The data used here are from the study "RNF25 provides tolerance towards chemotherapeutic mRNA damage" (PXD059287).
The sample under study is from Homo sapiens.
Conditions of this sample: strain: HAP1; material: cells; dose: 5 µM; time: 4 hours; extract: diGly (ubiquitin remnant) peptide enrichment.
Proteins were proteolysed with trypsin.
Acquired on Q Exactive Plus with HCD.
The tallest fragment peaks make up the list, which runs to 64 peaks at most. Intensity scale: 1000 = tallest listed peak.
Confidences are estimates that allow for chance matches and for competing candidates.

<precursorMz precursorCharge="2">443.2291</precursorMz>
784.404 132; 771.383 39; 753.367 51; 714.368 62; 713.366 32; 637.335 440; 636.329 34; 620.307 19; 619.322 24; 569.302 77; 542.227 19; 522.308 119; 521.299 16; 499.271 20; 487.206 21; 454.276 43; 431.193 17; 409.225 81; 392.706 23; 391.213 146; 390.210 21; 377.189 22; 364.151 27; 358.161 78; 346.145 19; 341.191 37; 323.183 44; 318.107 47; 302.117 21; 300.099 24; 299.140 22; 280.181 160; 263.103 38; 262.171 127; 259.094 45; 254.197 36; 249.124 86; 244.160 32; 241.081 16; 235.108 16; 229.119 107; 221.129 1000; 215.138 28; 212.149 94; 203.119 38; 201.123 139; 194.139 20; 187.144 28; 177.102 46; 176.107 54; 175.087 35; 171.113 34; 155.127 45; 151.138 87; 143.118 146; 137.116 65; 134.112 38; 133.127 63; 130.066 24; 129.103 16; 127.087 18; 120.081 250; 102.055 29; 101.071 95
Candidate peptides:
1. TFDLEEK(+4) [0.80]
2. TFDIEEK(+4) [0.20]
Precursor neutral mass: 884.444 Da
Matched peaks, taking the likeliest candidate:
102.055: Imm-E
120.081: Imm-F
133.127: y1-H2O+
134.112: y1-NH3+
151.138: y1+
201.123: int(DL-CO)
221.129: a2+
229.119: int(DL)
235.108: int(FD-CO)
241.081: int(EE-H2O)
249.124: b2+
259.094: int(EE)
262.171: y2-H2O+
263.103: int(FD)
280.181: y2+
358.161: int(DLE)
364.151: b3+
391.213: y3-H2O+
392.706: y6++
409.225: y3+
487.206: int(DLEE)
522.308: y4+
619.322: y5-H2O+
620.307: y5-NH3+
637.335: y5+
784.404: y6+